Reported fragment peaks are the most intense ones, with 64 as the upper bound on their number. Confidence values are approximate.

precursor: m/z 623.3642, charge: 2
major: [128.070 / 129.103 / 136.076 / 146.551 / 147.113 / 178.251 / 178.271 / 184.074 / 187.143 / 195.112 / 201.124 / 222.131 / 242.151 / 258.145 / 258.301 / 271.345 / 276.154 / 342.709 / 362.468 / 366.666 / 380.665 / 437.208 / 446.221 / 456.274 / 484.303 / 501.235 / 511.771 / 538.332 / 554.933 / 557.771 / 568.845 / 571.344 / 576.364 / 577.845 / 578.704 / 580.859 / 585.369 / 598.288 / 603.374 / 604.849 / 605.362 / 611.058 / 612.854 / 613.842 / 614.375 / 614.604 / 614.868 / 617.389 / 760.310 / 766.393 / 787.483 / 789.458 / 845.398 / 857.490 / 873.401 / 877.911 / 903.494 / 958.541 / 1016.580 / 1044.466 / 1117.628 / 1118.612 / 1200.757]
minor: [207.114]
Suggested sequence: KTINWTLLEK
Probability correct: 0.99
Next best: none
Error: +0.8 ppm; Intensity explained: 17%; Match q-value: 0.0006; From protein: Protein kinase C delta type (PRKCD, Q05655); Residues the ladder does not order: T6-L7
Ion assignments:
mz,ion
147.113,y1 +K
276.154,y2 +E
603.374,y5 +TLL
789.458,y6 +W
903.494,y7 +N
1016.580,y8 +I
1117.628,y9 +T
857.490,b7
129.103,y1-H2O
258.145,y2-H2O

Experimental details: organism=Homo sapiens. Sample details: clinical group: acute myeloid leukemia; extract: HLA-bound peptides (immunoprecipitation). The peptides were analyzed without enzymatic digestion. For these spectra the fragmentation method was HCD.